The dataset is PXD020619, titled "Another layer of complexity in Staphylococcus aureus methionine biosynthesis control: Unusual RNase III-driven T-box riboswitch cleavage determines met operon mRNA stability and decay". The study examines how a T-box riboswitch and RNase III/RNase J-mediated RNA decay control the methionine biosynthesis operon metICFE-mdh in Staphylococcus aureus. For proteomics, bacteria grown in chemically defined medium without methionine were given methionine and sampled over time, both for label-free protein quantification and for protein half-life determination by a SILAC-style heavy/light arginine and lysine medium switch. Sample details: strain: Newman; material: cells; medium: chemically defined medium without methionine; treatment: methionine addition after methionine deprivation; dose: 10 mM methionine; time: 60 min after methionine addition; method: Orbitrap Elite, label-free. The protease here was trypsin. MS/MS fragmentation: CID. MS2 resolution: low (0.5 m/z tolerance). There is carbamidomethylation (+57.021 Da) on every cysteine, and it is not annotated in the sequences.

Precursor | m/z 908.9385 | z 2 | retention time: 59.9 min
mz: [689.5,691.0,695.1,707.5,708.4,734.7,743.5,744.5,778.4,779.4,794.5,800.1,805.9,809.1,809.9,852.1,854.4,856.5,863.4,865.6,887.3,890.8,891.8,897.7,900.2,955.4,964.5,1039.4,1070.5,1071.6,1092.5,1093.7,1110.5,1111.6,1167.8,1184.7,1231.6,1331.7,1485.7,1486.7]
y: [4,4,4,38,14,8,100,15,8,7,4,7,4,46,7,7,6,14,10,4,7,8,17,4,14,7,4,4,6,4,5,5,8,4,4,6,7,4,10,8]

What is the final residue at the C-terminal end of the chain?
Lysine [K].

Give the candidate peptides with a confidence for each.
TVMPGFNYEAPPTQHK
Reliability: almost certain

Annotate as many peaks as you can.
{"707.5": "y6", "778.4": "y7", "1070.5": "y9", "1184.7": "y10", "1331.7": "y11", "1485.7": "y13", "743.5": "y13 2+", "809.1": "y14 2+", "1039.4": "b9", "1110.5": "b10", "1092.5": "b10-H2O", "900.2": "p-H2O 2+", "708.4": "y6 iso1", "1071.6": "y9 iso1", "1111.6": "b10 iso1", "1486.7": "y13 iso1"}